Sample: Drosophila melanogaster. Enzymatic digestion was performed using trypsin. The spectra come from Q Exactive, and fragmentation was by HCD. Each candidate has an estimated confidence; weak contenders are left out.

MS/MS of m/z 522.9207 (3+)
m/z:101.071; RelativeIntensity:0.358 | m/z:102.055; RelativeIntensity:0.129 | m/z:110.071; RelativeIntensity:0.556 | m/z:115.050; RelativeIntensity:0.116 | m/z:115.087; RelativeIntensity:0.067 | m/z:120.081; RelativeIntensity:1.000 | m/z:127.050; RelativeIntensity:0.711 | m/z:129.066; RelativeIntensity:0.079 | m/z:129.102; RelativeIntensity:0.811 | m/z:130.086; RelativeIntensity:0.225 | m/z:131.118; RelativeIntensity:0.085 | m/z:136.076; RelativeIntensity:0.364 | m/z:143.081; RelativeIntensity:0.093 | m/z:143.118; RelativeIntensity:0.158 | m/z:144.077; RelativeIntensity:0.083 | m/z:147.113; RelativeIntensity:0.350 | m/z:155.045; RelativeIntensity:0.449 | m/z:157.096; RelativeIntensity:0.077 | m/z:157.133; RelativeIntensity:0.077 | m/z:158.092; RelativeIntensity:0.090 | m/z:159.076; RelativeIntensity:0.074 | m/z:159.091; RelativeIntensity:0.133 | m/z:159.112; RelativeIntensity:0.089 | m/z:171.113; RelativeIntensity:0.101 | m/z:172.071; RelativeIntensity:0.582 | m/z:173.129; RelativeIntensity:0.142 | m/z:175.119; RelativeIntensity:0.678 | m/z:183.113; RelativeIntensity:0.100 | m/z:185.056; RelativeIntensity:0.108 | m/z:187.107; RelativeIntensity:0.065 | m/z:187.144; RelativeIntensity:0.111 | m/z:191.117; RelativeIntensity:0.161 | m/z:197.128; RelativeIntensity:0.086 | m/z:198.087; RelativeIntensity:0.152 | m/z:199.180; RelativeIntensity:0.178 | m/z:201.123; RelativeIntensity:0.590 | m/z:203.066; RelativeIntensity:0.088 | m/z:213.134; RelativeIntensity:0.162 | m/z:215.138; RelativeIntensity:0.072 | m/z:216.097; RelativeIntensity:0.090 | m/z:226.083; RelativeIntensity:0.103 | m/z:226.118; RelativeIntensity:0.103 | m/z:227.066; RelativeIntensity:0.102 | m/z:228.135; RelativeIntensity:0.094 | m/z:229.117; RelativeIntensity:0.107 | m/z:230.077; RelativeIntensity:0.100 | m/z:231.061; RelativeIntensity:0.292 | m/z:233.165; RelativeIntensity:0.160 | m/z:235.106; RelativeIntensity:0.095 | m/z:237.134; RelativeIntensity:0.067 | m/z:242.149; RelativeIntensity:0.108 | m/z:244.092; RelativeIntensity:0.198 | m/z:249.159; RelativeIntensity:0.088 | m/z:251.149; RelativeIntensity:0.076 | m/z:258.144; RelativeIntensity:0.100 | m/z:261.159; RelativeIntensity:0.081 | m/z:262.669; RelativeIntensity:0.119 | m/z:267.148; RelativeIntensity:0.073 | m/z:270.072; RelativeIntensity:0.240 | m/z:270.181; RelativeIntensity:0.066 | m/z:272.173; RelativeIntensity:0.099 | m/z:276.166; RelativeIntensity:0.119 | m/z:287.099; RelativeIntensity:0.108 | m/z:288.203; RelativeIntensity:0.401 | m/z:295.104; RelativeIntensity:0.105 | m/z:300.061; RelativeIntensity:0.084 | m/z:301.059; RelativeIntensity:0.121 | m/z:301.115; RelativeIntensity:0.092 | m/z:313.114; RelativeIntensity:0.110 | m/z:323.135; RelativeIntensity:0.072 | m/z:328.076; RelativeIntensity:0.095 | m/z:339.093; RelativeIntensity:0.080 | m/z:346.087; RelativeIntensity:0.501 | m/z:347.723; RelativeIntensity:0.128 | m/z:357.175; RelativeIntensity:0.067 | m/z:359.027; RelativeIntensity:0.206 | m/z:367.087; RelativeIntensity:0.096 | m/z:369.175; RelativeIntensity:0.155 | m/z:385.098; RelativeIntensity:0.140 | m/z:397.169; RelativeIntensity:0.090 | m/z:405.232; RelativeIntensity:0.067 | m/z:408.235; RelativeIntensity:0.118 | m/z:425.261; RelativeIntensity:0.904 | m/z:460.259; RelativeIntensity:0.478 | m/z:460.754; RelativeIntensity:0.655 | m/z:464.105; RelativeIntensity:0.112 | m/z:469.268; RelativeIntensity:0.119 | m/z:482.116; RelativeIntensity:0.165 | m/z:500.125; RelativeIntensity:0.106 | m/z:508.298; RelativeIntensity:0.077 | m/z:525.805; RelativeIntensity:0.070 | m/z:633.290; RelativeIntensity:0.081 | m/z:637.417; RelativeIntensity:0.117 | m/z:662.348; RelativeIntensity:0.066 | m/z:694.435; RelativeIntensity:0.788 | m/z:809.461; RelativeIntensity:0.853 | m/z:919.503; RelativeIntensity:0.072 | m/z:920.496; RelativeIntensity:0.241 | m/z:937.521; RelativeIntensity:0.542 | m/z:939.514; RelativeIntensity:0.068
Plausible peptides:
  GNDDDIQDGLVHIR (99%)
PTMs: none
Monoisotopic mass: 1565.7434 Da
Precursor error: -2.0 ppm
Matched intensity: 58%
Backbone bonds with an ion: 11 of 13
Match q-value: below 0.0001
Source protein: Eukaryotic translation initiation factor eIF1 (eIF1, Q9VZS3)
Precursor neutral mass: 1565.740 Da
Matched peaks:
- immonium Q, 101.07
- immonium H, 110.07
- internal-GL-CO, 143.12
- a2, 144.08
- b2-NH3, 155.05
- y1-NH3, 158.09
- internal-GL, 171.11
- b2, 172.07
- y1, 175.12
- internal-DI-CO, 201.12
- internal-DD-CO, 203.07
- y3²⁺, 213.13
- internal-QD-CO, 216.10
- internal-DI, 229.12
- internal-ND, 230.08
- internal-DD, 231.06
- internal-VH, 237.13
- internal-IQ, 242.15
- internal-QD, 244.09
- internal-HI, 251.15
- y4²⁺, 262.67
- b3-NH3, 270.07
- internal-GLV, 270.18
- b3, 287.10
- y2, 288.20
- internal-QDG, 301.12
- internal-DDD, 346.09
- y6²⁺, 347.72
- internal-DIQ, 357.18
- b4-NH3, 385.10
- y7²⁺, 405.23
- y3-NH3, 408.24
- y3, 425.26
- y8-H2O²⁺, 460.26
- y8-NH3²⁺, 460.75
- y8²⁺, 469.27
- b5-NH3, 500.13
- y9²⁺, 525.81
- y5, 637.42
- y6, 694.44
- y7, 809.46
- y8-H2O, 919.50
- y8-NH3, 920.50
- y8, 937.52